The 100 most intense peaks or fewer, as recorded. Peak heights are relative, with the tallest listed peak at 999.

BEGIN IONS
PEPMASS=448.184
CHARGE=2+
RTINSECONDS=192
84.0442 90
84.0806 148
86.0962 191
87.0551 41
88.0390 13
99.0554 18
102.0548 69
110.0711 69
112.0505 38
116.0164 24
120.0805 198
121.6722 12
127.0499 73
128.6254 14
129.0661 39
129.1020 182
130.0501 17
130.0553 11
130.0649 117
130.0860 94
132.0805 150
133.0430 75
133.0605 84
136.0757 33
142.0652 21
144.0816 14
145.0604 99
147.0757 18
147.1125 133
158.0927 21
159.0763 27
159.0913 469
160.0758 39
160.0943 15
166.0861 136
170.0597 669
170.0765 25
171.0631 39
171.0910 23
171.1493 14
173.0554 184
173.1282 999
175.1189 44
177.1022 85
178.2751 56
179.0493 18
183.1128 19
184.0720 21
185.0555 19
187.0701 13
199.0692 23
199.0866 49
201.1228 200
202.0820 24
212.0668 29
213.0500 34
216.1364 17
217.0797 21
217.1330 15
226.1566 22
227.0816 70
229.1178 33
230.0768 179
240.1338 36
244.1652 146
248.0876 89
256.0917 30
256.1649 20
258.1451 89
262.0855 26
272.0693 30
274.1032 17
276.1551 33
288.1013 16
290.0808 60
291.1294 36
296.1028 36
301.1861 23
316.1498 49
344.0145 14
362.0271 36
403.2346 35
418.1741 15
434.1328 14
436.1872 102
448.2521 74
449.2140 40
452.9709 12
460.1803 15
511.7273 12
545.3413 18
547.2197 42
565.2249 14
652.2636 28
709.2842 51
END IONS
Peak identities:
y1 +K 147.11
y2 +E 276.16
y3 +C(cam) 436.19
y4 +E 565.22
y5 +S 652.26
y6 +G 709.28
b4 460.18
y1-H2O 129.10
y1-NH3 130.09
y2-H2O 258.15
y3-H2O 418.17
y4-H2O 547.22
immonium E-H2O 84.04
immonium K-NH3 84.08
immonium E 102.05
immonium C(cam) 133.04
immonium W 159.09
immonium W isotope 160.09
Leading candidate: WGSEC(cam)EK, fairly high
Molecular formula: C37H54N10O14S
Monoisotopic mass: 894.3542 Da
Backbone bonds with an ion: 6 of 6
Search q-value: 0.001
Order not shown by the fragments: none

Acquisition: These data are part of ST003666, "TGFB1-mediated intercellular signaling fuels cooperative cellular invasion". Sampled organism(s): Homo sapiens. Conditions of this sample: material: conditioned medium; strain: follower subpopulation. Digestion enzyme: trypsin. Spectra were recorded on Thermo Orbitrap Fusion Lumos Tribrid using HCD fragmentation.